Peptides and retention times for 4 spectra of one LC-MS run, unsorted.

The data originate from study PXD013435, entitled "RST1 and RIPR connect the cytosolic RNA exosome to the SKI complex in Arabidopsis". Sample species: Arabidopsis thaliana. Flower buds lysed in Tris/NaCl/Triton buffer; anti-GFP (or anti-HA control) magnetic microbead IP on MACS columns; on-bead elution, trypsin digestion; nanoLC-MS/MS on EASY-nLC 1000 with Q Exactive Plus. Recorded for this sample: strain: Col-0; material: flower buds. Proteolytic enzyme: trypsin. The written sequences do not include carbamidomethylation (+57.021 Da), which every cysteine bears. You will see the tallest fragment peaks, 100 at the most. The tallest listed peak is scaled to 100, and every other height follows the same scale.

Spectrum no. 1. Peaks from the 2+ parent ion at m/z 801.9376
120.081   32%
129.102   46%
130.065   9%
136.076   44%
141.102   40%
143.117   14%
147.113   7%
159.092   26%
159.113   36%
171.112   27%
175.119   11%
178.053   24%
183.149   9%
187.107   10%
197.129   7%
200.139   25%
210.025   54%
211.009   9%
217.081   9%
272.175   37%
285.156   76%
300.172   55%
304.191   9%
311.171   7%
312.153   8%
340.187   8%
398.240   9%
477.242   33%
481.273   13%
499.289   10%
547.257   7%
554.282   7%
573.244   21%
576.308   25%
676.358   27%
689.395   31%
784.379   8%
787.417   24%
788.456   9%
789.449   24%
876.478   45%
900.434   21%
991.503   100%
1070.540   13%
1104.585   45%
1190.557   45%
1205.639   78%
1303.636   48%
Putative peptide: AVNITIN[Deamidated]SIGTELTR 0.99
Annotated peaks:
- y1, 175.119
- y6, 676.358
- y7, 789.449
- y8, 876.478
- y9, 991.503
- y10, 1104.585
- y11, 1205.639
- b2, 171.112
- b3, 285.156
- b4, 398.240
- b5, 499.289
- b5-H2O, 481.273
- a2, 143.117
RT (min): 118.3

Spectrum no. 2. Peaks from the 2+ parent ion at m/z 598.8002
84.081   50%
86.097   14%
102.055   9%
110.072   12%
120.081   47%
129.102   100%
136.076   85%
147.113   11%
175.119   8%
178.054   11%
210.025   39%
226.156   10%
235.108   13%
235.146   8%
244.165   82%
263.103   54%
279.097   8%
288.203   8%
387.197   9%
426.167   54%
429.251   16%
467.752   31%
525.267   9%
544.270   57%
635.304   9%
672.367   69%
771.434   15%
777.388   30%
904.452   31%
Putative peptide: FDYVKN[Deamidated]GQPK 0.98
Annotated peaks:
- y1, 147.113
- y2, 244.165
- y4, 429.251
- y5, 544.270
- y6, 672.367
- y7, 771.434
- y8²⁺, 467.752
- y9²⁺, 525.267
- b2, 263.103
- b3, 426.167
- y1-H2O, 129.102
- y2-H2O, 226.156
- a2, 235.108
- internal-DY, 279.097
- Imm-K-NH3, 84.081
- Imm-F, 120.081
- Imm-Y, 136.076
RT (min): 46.7

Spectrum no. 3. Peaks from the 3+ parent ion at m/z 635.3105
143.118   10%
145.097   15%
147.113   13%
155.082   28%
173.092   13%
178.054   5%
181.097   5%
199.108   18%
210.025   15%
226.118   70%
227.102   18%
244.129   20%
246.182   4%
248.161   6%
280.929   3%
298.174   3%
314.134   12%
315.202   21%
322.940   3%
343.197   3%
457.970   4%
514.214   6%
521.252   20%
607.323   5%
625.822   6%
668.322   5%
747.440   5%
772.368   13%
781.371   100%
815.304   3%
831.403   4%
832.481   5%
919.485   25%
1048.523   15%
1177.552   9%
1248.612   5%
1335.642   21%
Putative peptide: ATAVPESAEEGDNSGKLTK 0.99
Annotated peaks:
- y1, 147.113
- y2, 248.161
- y7, 747.440
- y9, 919.485
- y10, 1048.523
- y12, 1248.612
- y13, 1335.642
- y13²⁺, 668.322
- y15²⁺, 781.371
- b2, 173.092
- b3, 244.129
- b4, 343.197
- y15-H2O²⁺, 772.368
- b2-H2O, 155.082
- b3-H2O, 226.118
- a2, 145.097
- a4, 315.202
- internal-PE-CO, 199.108
- internal-PE, 227.102
- internal-PES, 314.134
- internal-PESAE, 514.214
RT (min): 50.4

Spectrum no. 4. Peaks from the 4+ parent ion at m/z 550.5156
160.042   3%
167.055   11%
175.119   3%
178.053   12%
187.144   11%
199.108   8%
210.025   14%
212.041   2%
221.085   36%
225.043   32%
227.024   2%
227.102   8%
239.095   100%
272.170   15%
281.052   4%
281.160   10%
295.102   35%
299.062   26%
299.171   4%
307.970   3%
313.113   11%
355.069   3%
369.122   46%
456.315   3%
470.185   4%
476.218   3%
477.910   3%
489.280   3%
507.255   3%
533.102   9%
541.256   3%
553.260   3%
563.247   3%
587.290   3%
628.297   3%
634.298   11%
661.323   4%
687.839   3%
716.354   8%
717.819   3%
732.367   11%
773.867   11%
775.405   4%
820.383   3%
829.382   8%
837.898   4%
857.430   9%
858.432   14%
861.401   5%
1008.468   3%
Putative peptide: QGLPEQN[Deamidated]GKTHFEAGDDRAK 0.98
Annotated peaks:
- y4, 489.280
- y6, 661.323
- y7, 732.367
- y8, 861.401
- y9, 1008.468
- y12²⁺, 687.839
- y13²⁺, 716.354
- y13³⁺, 477.910
- y14²⁺, 773.867
- y15²⁺, 837.898
- y17³⁺, 634.298
- b3, 299.171
- y5-NH3, 587.290
- y15-NH3²⁺, 829.382
- b3-H2O, 281.160
- b5-H2O, 507.255
RT (min): 51.6